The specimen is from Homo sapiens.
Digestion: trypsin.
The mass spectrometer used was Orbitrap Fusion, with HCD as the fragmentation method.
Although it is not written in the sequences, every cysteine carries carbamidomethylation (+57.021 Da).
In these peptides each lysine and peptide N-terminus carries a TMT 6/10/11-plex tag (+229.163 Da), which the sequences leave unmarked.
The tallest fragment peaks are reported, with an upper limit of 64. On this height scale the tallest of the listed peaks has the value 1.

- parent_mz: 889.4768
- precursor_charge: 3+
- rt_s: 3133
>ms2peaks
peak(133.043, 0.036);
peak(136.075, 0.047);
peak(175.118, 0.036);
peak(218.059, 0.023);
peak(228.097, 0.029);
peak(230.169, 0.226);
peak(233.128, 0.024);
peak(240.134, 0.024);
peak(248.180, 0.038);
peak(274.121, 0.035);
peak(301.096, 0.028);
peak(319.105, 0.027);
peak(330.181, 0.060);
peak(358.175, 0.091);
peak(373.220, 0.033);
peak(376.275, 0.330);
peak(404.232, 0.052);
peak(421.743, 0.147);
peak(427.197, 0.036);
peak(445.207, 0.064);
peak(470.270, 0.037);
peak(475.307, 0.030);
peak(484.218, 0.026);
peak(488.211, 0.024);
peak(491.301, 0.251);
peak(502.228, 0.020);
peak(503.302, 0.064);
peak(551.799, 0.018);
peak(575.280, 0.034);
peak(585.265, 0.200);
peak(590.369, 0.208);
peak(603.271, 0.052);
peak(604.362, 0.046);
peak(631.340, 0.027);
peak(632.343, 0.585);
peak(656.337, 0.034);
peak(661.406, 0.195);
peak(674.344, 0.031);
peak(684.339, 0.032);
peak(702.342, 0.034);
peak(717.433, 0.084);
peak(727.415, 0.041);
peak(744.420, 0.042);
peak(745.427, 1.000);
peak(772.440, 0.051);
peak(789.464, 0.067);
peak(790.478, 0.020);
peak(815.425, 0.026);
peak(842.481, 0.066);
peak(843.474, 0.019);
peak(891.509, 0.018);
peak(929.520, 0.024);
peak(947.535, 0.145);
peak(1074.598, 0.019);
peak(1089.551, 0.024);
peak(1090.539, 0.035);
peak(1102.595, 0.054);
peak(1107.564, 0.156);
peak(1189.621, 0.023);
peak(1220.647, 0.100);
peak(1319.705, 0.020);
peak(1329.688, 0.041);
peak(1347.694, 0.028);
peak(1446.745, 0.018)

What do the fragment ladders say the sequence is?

A neutral mass of 2665.409 Da follows from the precursor at m/z 889.4768 with charge 3+.

Starting from water plus a proton (19.018), the y series reads from the C-terminus:
y1 376.275: +357.257 = K(+229.16)
y2 491.301: +115.026 = D
y3 590.369: +99.068 = V
y4 661.406: +71.037 = A
y5 789.464: +128.058 = Q
y7 947.535: +158.071 = possibly A + S, or G + T
y8 1107.564: +160.029 = C(+57.02)
y9 1220.647: +113.083 = L/I
y10 1319.705: +99.058 = V
Spacing between the final y ion and MH+: 1346.71 = a stretch of undetermined residues

The b-ion series, read from the N-terminus, with a start of 1.007 (one proton):
b2 404.232: +403.225 = perhaps S + S, after taking off the terminal +229.16
b3 503.302: +99.070 = V
b4 632.343: +129.041 = E
b5 745.427: +113.084 = L/I
b6 842.481: +97.054 = P
b8 1102.595: +260.114 = possibly L/I + M(+15.99), or P + Y
b9 1189.621: +87.026 = S
b11 1347.694: +158.073 = possibly A + S, or G + T

From these steps alone: <403.225>VELP<260.114>S<158.073>VLC<158.071>QAVDK. Mass does not tell L from I, so L stands for either.

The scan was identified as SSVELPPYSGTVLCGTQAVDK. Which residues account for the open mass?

Gap 403.225 -> [TMT6plex]-SS (403.227)
Gap 260.114 -> PY (260.116)
Gap 158.073 -> GT (158.069)
Gap 158.071 -> GT (158.069)
Total: 2665.404 Da calculated, 2665.409 Da from the precursor.

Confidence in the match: 0.99
Ion assignments: b5+ 745.427, b4+ 632.343, y1+ 376.275, y2+ 491.301, whole tag 230.169, y3+ 590.369, y4+ 661.406, y8+ 1107.564, y7+ 947.535, y9+ 1220.647, int(PPY) 358.175, a5+ 717.433, y5+ 789.464, b6+ 842.481, b3+ 503.302, int(PPYS) 445.207, b8+ 1102.595, b2+ 404.232, y5-NH3+ 772.440, imm Y 136.075, b11-H2O+ 1329.688, b5-H2O+ 727.415, imm C(cam) 133.043, y8-NH3+ 1090.539, int(LC) 274.121, a3+ 475.307, b11+ 1347.694, int(CGT-H2O) 301.096, int(CGT) 319.105, y8-H2O+ 1089.551, y7-H2O+ 929.520, int(CG) 218.059, b9+ 1189.621, int(PPYSG) 502.228, y10+ 1319.705, a8+ 1074.598